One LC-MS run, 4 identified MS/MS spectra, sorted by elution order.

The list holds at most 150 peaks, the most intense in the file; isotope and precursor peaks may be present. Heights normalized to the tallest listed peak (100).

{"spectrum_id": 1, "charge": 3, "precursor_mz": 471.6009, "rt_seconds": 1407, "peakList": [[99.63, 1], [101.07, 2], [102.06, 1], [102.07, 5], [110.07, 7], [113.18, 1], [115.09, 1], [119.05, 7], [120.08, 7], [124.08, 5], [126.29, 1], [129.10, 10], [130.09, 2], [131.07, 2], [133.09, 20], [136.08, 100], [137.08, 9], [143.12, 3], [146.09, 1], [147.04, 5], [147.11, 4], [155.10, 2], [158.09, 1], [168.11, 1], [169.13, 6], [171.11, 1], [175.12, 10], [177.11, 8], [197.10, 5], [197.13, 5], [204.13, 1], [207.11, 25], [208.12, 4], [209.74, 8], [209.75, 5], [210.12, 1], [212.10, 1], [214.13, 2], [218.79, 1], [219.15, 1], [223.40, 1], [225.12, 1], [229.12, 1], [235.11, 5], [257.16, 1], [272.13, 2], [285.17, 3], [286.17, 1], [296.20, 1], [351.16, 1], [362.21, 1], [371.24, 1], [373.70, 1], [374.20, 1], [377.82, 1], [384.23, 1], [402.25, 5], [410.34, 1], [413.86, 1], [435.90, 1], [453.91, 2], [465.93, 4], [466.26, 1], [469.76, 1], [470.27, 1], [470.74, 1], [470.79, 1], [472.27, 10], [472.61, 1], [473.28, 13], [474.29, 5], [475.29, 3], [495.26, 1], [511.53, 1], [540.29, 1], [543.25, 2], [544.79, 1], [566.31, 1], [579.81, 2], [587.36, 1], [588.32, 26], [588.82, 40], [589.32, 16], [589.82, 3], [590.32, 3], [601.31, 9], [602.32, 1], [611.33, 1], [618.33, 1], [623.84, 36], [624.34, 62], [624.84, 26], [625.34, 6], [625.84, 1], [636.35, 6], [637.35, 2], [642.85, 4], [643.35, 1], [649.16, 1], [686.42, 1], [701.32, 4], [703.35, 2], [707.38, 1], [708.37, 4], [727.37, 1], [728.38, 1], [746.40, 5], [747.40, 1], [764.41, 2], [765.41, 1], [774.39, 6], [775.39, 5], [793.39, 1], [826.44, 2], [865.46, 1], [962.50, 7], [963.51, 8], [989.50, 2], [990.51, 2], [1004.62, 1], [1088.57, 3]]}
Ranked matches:
- KPVVYVHDLASGK | 0.99
Elemental formula: C65H105N17O18
Calculated monoisotopic mass: 1411.7823 Da
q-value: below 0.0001
Observed mass: 1411.781 Da
Ions assigned: 147.11 (y1+), 204.13 (y2+), 362.21 (y4+), 727.37 (y7+), 826.44 (y8+), 989.50 (y9+), 495.26 (y9++), 1088.57 (y10+), 544.79 (y10++), 642.85 (y12++), 587.36 (b5+), 686.42 (b6+), 469.76 (b8++), 129.10 (y1-H2O+), 130.09 (y1-NH3+), 465.93 (precursor-NH3+++), 296.20 (int. PVV), 110.07 (imm(H)), 136.08 (imm(Y)), 137.08 (imm(Y) M+1), 466.26 (precursor-NH3+++ M+1), 643.35 (y12++ M+1), 728.38 (y7+ M+1), 990.51 (y9+ M+1)

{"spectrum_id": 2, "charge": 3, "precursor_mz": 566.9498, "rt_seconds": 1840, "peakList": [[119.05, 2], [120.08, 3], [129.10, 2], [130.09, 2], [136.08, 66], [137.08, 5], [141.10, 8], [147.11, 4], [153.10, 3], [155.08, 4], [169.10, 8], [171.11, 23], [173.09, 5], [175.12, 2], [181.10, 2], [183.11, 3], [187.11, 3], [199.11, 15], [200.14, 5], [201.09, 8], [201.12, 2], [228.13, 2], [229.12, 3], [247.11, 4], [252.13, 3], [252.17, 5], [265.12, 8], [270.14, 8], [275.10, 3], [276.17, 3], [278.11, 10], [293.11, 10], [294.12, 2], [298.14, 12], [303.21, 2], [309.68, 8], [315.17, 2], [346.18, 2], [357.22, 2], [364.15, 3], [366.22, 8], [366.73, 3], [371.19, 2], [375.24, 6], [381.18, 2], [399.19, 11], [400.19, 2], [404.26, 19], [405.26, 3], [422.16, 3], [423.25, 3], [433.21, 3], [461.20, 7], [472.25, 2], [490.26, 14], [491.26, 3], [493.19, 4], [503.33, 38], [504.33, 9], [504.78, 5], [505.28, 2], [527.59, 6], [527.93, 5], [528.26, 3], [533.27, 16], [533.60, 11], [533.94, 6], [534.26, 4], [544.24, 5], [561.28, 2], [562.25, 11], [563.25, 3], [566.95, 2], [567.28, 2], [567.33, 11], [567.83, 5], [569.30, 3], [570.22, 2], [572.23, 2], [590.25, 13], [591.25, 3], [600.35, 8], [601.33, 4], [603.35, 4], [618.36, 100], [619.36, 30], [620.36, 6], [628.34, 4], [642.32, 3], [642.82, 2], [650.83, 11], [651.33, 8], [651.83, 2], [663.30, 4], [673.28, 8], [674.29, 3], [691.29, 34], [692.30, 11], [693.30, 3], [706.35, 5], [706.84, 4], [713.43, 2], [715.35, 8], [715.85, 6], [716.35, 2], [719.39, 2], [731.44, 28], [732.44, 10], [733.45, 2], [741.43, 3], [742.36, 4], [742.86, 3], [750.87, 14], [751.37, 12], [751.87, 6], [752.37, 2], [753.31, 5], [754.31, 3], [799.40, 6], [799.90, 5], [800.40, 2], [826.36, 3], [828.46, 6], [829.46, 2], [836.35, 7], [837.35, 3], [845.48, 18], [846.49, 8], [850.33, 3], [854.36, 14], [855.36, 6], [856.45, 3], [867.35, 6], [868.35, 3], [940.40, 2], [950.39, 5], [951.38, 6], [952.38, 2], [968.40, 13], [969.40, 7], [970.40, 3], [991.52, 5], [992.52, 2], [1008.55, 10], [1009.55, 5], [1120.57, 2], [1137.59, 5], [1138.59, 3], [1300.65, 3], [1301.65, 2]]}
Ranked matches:
- TPAEYEYNIDVTRK | 0.99
Elemental formula: C75H115N19O26
Calculated monoisotopic mass: 1697.8261 Da
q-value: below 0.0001
Observed mass: 1697.828 Da
Ions assigned: 147.11 (y1+), 303.21 (y2+), 404.26 (y3+), 503.33 (y4+), 252.17 (y4++), 618.36 (y5+), 309.68 (y5++), 731.44 (y6+), 366.22 (y6++), 845.48 (y7+), 423.25 (y7++), 1008.55 (y8+), 504.78 (y8++), 1137.59 (y9+), 569.30 (y9++), 1300.65 (y10+), 650.83 (y10++), 715.35 (y11++), 750.87 (y12++), 799.40 (y13++), 533.27 (y13+++), 199.11 (b2+), 270.14 (b3+), 399.19 (b4+), 562.25 (b5+), 691.29 (b6+), 854.36 (b7+), 968.40 (b8+), 129.10 (y1-H2O+), 130.09 (y1-NH3+), 600.35 (y5-H2O+), 601.33 (y5-NH3+), 713.43 (y6-H2O+), 828.46 (y7-NH3+), 991.52 (y8-NH3+), 1120.57 (y9-NH3+), 642.32 (y10-NH3++), 706.35 (y11-H2O++), 742.36 (y12-NH3++), 181.10 (b2-H2O+), 252.13 (b3-H2O+), 381.18 (b4-H2O+), 544.24 (b5-H2O+), 673.28 (b6-H2O+), 836.35 (b7-H2O+), 950.39 (b8-H2O+), 951.38 (b8-NH3+), 171.11 (a2+), 371.19 (a4+), 534.26 (a5+), 663.30 (a6+), 826.36 (a7+), 940.40 (a8+), 566.95 (precursor+++), 141.10 (int. PA-CO), 169.10 (int. PA), 173.09 (int. AE-CO), 183.11 (int. VT-H2O), 200.14 (int. NI-CO), 201.09 (int. AE), 201.12 (int. VT), 228.13 (int. NI), 229.12 (int. ID), 265.12 (int. EY-CO), 275.10 (int. EY-H2O), 278.11 (int. YN), 293.11 (int. EY), 298.14 (int. PAE), 357.22 (int. VTR), 364.15 (int. AEY), 422.16 (int. EYE), 461.20 (int. PAEY), 472.25 (int. DVTR), 493.19 (int. AEYE), 570.22 (int. YEYN), 590.25 (int. PAEYE), 753.31 (int. PAEYEY), 136.08 (imm(Y)), 137.08 (imm(Y) M+1), 294.12 (int. EY M+1), 366.73 (y6++ M+1), 400.19 (b4+ M+1), 405.26 (y3+ M+1), 504.33 (y4+ M+1), 505.28 (y8++ M+1), 533.60 (y13+++ M+1), 533.94 (y13+++ M+2), 563.25 (b5+ M+1), 567.28 (precursor+++ M+1), 591.25 (int. PAEYE M+1), 619.36 (y5+ M+1), 620.36 (y5+ M+2), 642.82 (y10-NH3++ M+1), 651.33 (y10++ M+1), 651.83 (y10++ M+2), 674.29 (b6-H2O+ M+1), 692.30 (b6+ M+1), 693.30 (b6+ M+2), 706.84 (y11-H2O++ M+1), 715.85 (y11++ M+1), 716.35 (y11++ M+2), 732.44 (y6+ M+1), 733.45 (y6+ M+2), 742.86 (y12-NH3++ M+1), 751.37 (y12++ M+1), 751.87 (y12++ M+2), 752.37 (y12++ M+3), 754.31 (int. PAEYEY M+1), 799.90 (y13++ M+1), 800.40 (y13++ M+2), 829.46 (y7-NH3+ M+1), 837.35 (b7-H2O+ M+1), 846.49 (y7+ M+1), 855.36 (b7+ M+1), 969.40 (b8+ M+1), 970.40 (b8+ M+2), 992.52 (y8-NH3+ M+1), 1009.55 (y8+ M+1), 1138.59 (y9+ M+1), 1301.65 (y10+ M+1)

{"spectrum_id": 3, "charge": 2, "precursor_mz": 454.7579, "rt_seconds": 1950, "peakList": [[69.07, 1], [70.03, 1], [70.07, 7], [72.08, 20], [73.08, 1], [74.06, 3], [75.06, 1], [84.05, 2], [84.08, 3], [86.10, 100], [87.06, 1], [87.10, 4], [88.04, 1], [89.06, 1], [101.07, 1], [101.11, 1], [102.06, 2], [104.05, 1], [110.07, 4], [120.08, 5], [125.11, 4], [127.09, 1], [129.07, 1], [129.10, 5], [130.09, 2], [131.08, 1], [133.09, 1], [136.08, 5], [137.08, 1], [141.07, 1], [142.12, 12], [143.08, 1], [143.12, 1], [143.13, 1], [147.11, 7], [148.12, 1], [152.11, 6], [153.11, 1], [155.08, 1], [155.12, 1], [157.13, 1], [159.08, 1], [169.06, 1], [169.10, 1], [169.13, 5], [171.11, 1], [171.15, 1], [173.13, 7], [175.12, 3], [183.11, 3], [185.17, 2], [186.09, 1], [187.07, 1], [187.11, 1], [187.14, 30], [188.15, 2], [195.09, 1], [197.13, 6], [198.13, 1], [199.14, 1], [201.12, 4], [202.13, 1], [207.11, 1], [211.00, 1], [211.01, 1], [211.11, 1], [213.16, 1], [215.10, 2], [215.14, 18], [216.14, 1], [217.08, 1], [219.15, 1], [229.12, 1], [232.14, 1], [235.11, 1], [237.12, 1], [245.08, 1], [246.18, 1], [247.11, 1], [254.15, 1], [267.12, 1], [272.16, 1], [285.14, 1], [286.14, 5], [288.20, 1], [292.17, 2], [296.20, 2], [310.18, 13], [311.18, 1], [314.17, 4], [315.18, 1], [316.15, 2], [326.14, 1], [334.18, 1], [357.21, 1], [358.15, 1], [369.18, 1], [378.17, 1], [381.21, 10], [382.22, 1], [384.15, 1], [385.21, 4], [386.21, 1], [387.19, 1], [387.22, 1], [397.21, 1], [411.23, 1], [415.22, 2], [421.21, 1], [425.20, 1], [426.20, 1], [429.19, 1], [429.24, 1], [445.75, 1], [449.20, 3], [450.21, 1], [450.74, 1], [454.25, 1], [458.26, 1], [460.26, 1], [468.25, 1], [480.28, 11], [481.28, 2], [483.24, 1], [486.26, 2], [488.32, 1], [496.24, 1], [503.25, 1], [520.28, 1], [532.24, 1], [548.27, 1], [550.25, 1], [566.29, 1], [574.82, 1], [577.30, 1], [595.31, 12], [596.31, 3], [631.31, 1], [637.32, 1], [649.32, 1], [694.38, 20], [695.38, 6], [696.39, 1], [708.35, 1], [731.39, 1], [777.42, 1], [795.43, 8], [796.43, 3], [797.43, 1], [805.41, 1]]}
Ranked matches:
- LTVDVAYK | 0.99
Elemental formula: C42H69N9O13
Calculated monoisotopic mass: 907.5015 Da
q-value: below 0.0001
Observed mass: 907.501 Da
Ions assigned: 147.11 (y1+), 310.18 (y2+), 381.21 (y3+), 480.28 (y4+), 595.31 (y5+), 694.38 (y6+), 795.43 (y7+), 215.14 (b2+), 429.24 (b4+), 129.10 (y1-H2O+), 130.09 (y1-NH3+), 292.17 (y2-H2O+), 577.30 (y5-H2O+), 777.42 (y7-H2O+), 197.13 (b2-H2O+), 296.20 (b3-H2O+), 411.23 (b4-H2O+), 187.14 (a2+), 445.75 (precursor-H2O++), 143.12 (int. VA-CO), 171.11 (int. VA), 173.13 (int. TV-CO), 183.11 (int. TV-H2O), 187.11 (int. VD-CO), 201.12 (int. TV), 207.11 (int. AY-CO), 215.10 (int. VD), 235.11 (int. AY), 286.14 (int. DVA), 314.17 (int. VDV), 316.15 (int. TVD), 334.18 (int. VAY), 385.21 (int. VDVA), 415.22 (int. TVDV), 449.20 (int. DVAY), 72.08 (imm(V)), 74.06 (imm(T)), 84.08 (imm(K-NH3)), 86.10 (imm(L/I)), 88.04 (imm(D)), 101.11 (imm(K)), 136.08 (imm(Y)), 73.08 (imm(V) M+1), 87.10 (imm(L/I) M+1), 137.08 (imm(Y) M+1), 148.12 (y1+ M+1), 188.15 (a2+ M+1), 198.13 (b2-H2O+ M+1), 202.13 (int. TV M+1), 216.14 (b2+ M+1), 311.18 (y2+ M+1), 315.18 (int. VDV M+1), 382.22 (y3+ M+1), 386.21 (int. VDVA M+1), 450.21 (int. DVAY M+1), 481.28 (y4+ M+1), 596.31 (y5+ M+1), 695.38 (y6+ M+1), 696.39 (y6+ M+2), 796.43 (y7+ M+1), 797.43 (y7+ M+2)

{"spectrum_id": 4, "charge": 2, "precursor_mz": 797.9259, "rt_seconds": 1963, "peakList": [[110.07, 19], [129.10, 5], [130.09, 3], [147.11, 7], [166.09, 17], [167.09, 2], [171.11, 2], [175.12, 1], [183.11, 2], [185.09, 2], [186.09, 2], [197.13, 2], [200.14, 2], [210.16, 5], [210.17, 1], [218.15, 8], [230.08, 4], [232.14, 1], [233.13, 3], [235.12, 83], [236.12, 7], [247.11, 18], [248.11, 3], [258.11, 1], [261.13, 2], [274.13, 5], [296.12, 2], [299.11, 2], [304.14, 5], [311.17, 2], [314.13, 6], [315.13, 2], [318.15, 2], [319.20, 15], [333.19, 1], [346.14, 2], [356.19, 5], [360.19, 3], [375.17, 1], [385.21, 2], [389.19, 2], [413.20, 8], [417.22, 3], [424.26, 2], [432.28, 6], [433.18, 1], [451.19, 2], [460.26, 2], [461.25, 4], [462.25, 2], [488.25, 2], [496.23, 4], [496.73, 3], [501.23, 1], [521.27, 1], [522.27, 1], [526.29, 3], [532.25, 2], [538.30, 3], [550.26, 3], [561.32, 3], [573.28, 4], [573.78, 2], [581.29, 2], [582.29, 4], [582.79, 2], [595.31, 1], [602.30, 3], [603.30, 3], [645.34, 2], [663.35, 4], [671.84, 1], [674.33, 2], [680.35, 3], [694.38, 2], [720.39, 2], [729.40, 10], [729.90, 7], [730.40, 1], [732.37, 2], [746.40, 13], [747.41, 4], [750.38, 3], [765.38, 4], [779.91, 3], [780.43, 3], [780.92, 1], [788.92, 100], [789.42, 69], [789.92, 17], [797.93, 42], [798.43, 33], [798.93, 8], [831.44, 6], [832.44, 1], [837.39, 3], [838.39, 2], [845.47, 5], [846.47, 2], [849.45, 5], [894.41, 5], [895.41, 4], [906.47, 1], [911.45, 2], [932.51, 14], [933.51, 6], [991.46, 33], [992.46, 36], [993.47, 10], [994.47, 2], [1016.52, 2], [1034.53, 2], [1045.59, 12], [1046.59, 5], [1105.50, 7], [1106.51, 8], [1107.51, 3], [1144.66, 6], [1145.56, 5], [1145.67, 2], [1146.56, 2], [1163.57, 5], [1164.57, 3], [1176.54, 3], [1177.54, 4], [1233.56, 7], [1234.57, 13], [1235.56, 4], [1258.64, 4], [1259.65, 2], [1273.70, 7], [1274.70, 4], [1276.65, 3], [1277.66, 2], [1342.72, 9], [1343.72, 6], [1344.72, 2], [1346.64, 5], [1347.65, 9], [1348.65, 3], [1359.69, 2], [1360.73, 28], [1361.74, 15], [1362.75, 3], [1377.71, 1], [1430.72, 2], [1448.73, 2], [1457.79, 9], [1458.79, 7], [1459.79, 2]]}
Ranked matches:
- HPSEVLSVGQEITAK | 0.99
Elemental formula: C69H115N19O24
Calculated monoisotopic mass: 1593.8362 Da
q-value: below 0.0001
Observed mass: 1593.837 Da
Ions assigned: 147.11 (y1+), 218.15 (y2+), 319.20 (y3+), 432.28 (y4+), 561.32 (y5+), 746.40 (y7+), 845.47 (y8+), 932.51 (y9+), 1045.59 (y10+), 1144.66 (y11+), 1273.70 (y12+), 1360.73 (y13+), 1457.79 (y14+), 729.40 (y14++), 235.12 (b2+), 451.19 (b4+), 550.26 (b5+), 663.35 (b6+), 750.38 (b7+), 849.45 (b8+), 906.47 (b9+), 1034.53 (b10+), 1163.57 (b11+), 582.29 (b11++), 1276.65 (b12+), 1377.71 (b13+), 1448.73 (b14+), 129.10 (y1-H2O+), 130.09 (y1-NH3+), 200.14 (y2-H2O+), 1342.72 (y13-H2O+), 720.39 (y14-H2O++), 304.14 (b3-H2O+), 433.18 (b4-H2O+), 532.25 (b5-H2O+), 645.34 (b6-H2O+), 732.37 (b7-H2O+), 831.44 (b8-H2O+), 1016.52 (b10-H2O+), 1145.56 (b11-H2O+), 573.28 (b11-H2O++), 1258.64 (b12-H2O+), 1359.69 (b13-H2O+), 680.35 (b13-H2O++), 1430.72 (b14-H2O+), 788.92 (precursor-H2O++), 797.93 (precursor++), 185.09 (int. PS), 186.09 (int. GQ), 258.11 (int. QE), 296.12 (int. PSE-H2O), 314.13 (int. PSE), 315.13 (int. GQE), 413.20 (int. PSEV), 526.29 (int. PSEVL), 110.07 (imm(H)), 236.12 (b2+ M+1), 573.78 (b11-H2O++ M+1), 582.79 (b11++ M+1), 729.90 (y14++ M+1), 730.40 (y14++ M+2), 747.41 (y7+ M+1), 789.42 (precursor-H2O++ M+1), 789.92 (precursor-H2O++ M+2), 798.43 (precursor++ M+1), 798.93 (precursor++ M+2), 832.44 (b8-H2O+ M+1), 846.47 (y8+ M+1), 933.51 (y9+ M+1), 1046.59 (y10+ M+1), 1146.56 (b11-H2O+ M+1), 1164.57 (b11+ M+1), 1259.65 (b12-H2O+ M+1), 1274.70 (y12+ M+1), 1277.66 (b12+ M+1), 1343.72 (y13-H2O+ M+1), 1344.72 (y13-H2O+ M+2), 1361.74 (y13+ M+1), 1362.75 (y13+ M+2), 1458.79 (y14+ M+1), 1459.79 (y14+ M+2)
Likely co-fragmented peptide: VM[+15.9949]IGANPGGGFDQTGR, charge 2, m/z 796.88; its peaks: 175.12 (y1+), 232.14 (y2+), 247.11 (b2+), 333.19 (y3+), 360.19 (b3+), 417.22 (b4+), 461.25 (y4+), 488.25 (b5+), 602.30 (b6+), 837.39 (y8+), 894.41 (y9+), 991.46 (y10+), 1105.50 (y11+), 1176.54 (y12+), 1233.56 (y13+), 1346.64 (y14+)

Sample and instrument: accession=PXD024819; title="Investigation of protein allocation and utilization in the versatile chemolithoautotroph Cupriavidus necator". The specimen is from Cupriavidus necator H16. The study asks how the chemolithoautotroph Cupriavidus necator H16 allocates its proteome across growth conditions. Cells were grown in chemostats limited by fructose, formate, succinate or ammonium, with the dilution (growth) rate raised stepwise from 0.05 to 0.25 per hour. Steady-state proteomes were quantified label-free and used to constrain a resource balance analysis model. Bead-beating lysis in urea/TEAB, DTT reduction, chloroacetamide alkylation, Lys-C and trypsin digestion, SPE cleanup; nanoLC C18 (50 cm) 90 min gradient on Q Exactive HF, data-dependent top-8 acquisition, label-free. Sample details: strain: H16 (DSM 428); genome: GCA_000009285.2; material: whole cells; setting: chemostat steady state; medium: minimal medium, ammonium limitation (fructose carbon source); dilution rate: 0.25 per hour. The digest was prepared with trypsin. Tandem mass spectra were obtained on Q Exactive HF by means of HCD fragmentation.